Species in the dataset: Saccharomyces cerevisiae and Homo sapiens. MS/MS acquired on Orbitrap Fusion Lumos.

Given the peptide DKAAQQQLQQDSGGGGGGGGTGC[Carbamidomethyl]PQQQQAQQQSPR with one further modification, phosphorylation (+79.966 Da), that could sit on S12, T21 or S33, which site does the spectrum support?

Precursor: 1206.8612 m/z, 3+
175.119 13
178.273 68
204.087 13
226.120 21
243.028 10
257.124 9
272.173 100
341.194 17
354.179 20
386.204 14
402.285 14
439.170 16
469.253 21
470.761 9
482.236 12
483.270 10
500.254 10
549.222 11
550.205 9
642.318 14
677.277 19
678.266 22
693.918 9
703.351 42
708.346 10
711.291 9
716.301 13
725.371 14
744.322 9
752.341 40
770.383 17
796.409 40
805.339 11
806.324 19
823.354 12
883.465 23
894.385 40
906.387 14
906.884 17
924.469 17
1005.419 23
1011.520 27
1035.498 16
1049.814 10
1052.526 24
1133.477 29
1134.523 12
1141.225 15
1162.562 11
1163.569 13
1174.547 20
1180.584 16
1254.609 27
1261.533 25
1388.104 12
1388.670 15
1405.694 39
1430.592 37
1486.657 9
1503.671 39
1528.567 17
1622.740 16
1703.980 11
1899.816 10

ion(s): y3 at 439.170, y7 at 894.385 and y12 at 1503.671 | fits: S33 | does not fit: T21. A modification at S33 accounts for y3 at 439.170, y7 at 894.385 and y12 at 1503.671, whereas one at S12 does not. site: S33 | peptide: DKAAQQQLQQDSGGGGGGGGTGC[Carbamidomethyl]PQQQQAQQQS[Phospho]PR.

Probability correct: 99%
Peaks accounted for: 175.12 -> y1, 226.12 -> b2-H2O, 257.12 -> int(QQ), 272.17 -> y2, 341.19 -> y3-H3PO4, 354.18 -> int(PQQ), 386.20 -> b4, 439.17 -> y3, 469.25 -> y4-H3PO4, 482.24 -> int(PQQQ), 549.22 -> y4-H2O, 550.21 -> y4-NH3, 642.32 -> b6, 677.28 -> y5-H2O, 678.27 -> y5-NH3, 703.35 -> y12-H3PO4++, 725.37 -> y6-H3PO4, 752.34 -> y12++, 770.38 -> b7, 796.41 -> y7-H3PO4, 805.34 -> y6-H2O, 806.32 -> y6-NH3, 823.35 -> y6, 883.47 -> b8, 894.39 -> y7, 924.47 -> y8-H3PO4, 1005.42 -> y8-NH3, 1011.52 -> b9, 1052.53 -> y9-H3PO4, 1133.48 -> y9-NH3, 1180.58 -> y10-H3PO4, 1254.61 -> b11, 1261.53 -> y10-NH3, 1405.69 -> y12-H3PO4, 1486.66 -> y12-NH3, 1503.67 -> y12, 1622.74 -> y14-H3PO4